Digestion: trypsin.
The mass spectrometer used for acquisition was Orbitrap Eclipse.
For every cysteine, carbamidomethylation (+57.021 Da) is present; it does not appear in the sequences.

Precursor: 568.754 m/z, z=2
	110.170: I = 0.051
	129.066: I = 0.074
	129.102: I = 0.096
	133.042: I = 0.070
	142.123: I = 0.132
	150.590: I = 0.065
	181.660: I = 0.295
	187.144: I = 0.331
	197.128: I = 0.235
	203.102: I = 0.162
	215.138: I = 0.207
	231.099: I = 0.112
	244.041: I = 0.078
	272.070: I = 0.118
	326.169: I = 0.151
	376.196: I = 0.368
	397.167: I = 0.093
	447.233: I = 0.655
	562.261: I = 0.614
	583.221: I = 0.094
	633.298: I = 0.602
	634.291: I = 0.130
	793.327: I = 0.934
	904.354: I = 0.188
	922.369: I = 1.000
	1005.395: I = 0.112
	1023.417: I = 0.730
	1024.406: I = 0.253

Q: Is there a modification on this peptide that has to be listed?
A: The answer is no.

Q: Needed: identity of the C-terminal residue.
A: Residue: arginine (R).

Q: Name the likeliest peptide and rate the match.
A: ITECADAGSGR (confident)

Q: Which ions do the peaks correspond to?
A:
376.196,y(4)+
447.233,y(5)+
562.261,y(6)+
633.298,y(7)+
793.327,y(8)+
397.167,y(8)++
922.369,y(9)+
1023.417,y(10)+
215.138,b(2)+
904.354,y(9)-H2O+
197.128,b(2)-H2O+
326.169,b(3)-H2O+
187.144,a(2)+
129.066,int. AG
203.102,int. TE-CO
231.099,int. TE
133.042,immonium C(cam)

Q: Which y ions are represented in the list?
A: y4, y5, y6, y7, y8, y9 and y10.